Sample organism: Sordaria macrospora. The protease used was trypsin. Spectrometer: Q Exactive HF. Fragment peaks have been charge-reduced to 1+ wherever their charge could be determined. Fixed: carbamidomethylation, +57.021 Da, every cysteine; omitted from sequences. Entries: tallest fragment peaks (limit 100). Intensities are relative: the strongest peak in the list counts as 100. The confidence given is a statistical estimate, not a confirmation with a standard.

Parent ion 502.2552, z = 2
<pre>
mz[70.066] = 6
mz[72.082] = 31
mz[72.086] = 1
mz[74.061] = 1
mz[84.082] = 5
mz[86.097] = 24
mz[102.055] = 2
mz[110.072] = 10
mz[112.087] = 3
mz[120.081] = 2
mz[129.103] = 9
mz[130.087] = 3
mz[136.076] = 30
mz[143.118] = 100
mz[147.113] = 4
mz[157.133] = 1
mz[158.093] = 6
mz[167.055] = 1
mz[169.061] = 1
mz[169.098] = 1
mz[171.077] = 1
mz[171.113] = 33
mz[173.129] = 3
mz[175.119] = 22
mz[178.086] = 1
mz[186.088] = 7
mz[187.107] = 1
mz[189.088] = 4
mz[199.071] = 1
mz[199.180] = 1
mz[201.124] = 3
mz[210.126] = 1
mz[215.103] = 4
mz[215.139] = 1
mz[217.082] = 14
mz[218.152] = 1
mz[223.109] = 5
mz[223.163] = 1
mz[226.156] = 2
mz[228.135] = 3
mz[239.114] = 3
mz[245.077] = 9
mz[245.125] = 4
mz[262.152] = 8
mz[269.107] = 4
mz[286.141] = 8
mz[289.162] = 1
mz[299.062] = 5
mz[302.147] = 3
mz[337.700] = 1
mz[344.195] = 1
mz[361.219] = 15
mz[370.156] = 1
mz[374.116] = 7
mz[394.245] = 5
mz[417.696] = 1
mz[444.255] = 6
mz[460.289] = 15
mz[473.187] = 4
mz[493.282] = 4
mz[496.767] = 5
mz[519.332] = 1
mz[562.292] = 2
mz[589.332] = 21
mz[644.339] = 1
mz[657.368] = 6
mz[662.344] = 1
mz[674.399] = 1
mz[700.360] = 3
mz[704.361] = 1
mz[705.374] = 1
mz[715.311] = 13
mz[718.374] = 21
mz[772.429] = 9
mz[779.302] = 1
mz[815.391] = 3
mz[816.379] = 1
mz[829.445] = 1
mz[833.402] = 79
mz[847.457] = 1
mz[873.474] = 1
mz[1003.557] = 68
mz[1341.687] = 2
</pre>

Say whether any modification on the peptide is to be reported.
Modifications to report: none.

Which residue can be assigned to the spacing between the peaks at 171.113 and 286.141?
A difference of 115.028 is observed; it matches aspartate (D), residue mass 115.027.

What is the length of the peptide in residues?
9 residues in total.

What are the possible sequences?
AVDEEVVSR (confidence 99%)

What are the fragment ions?
- 143.118: a(2)
- 833.402: y(7)
- 171.113: b(2)
- 72.082: imm V
- 175.119: y(1)
- 718.374: y(6)
- 589.332: y(5)
- 460.289: y(4)
- 361.219: y(3)
- 217.082: DE-CO internal
- 245.077: DE internal
- 262.152: y(2)
- 286.141: b(3)
- 158.093: y(1)-NH3
- 215.103: VD internal
- 245.125: y(2)-NH3
- 473.187: VDEE internal
- 700.360: y(6)-H2O
- 112.087: imm R-NH3
- 815.391: y(7)-H2O
- 102.055: imm E
- 816.379: y(7)-NH3
- 187.107: VS internal
- 344.195: y(3)-NH3
- 169.098: VS-H2O internal

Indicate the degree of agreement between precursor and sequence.
With a calculated m/z of 502.2564, the error comes to -2.3 ppm.

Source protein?
Protein phosphatase PP2A regulatory subunit A (SMACR_01919, A0A8S8ZHQ9), residues 276 to 284.